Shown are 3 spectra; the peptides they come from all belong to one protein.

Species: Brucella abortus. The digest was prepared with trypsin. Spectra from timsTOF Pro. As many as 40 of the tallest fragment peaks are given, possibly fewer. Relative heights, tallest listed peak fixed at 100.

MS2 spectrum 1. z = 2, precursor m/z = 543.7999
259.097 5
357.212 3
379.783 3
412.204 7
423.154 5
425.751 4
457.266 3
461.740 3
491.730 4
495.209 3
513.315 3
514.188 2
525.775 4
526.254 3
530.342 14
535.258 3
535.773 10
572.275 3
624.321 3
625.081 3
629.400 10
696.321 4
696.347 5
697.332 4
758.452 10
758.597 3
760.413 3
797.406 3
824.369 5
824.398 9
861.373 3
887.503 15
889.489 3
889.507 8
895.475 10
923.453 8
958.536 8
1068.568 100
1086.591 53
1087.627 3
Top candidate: QAEEVRQVK (0.99)
Peak annotations: 1086.591 = parent+, 887.503 = y7+, 530.342 = y4+, 758.452 = y6+, 629.400 = y5+, 824.398 = b7-NH3+, 923.453 = b8-NH3+, 958.536 = y8+, 412.204 = b7-H2O++, 696.321 = b6-NH3+, 461.740 = b8-H2O++, 357.212 = y3-NH3+, 513.315 = y4-NH3+

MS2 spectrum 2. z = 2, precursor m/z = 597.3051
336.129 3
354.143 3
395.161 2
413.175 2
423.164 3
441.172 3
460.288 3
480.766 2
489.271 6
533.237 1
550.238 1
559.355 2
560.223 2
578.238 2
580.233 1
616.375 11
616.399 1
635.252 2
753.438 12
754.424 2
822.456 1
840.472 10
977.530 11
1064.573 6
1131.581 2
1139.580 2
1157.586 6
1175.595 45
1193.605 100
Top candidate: ESHSHGVAITR (0.99)
Peak annotations: 1193.605 = parent+, 753.438 = y7+, 616.375 = y6+, 977.530 = y9+, 840.472 = y8+, 1064.573 = y10+, 489.271 = y9++, 423.164 = b4-H2O+, 441.172 = b4+, 354.143 = b3+, 336.129 = b3-H2O+, 460.288 = y4+, 559.355 = y5+, 635.252 = b6+, 578.238 = b5+, 560.223 = b5-H2O+, 550.238 = a5+, 822.456 = y8-H2O+

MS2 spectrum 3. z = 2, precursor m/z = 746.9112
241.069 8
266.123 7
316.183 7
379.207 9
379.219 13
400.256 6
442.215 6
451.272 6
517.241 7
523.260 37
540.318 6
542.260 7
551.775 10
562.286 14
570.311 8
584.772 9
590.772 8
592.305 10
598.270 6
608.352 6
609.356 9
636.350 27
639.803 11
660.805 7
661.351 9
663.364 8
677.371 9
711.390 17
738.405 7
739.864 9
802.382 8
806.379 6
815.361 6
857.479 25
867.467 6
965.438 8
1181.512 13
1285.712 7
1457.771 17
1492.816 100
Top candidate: AHGISGIPVVENATK (0.99)
Peak annotations: 1492.816 = parent+, 523.260 = b6+, 636.350 = b7+, 857.479 = y8+, 711.390 = y14++, 562.286 = y5+, 379.207 = b4+, 661.351 = y6+, 738.405 = parent-NH3++, 266.123 = b3+, 608.352 = a7+

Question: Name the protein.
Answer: Inosine-5'-monophosphate dehydrogenase (guaB, Q577G1).

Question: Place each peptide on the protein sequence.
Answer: QAEEVRQVK (84-92), AHGISGIPVVENATK (120-134), ESHSHGVAITR (478-488).

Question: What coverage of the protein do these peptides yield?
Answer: Sequence coverage is 7% (35 of 497 residues).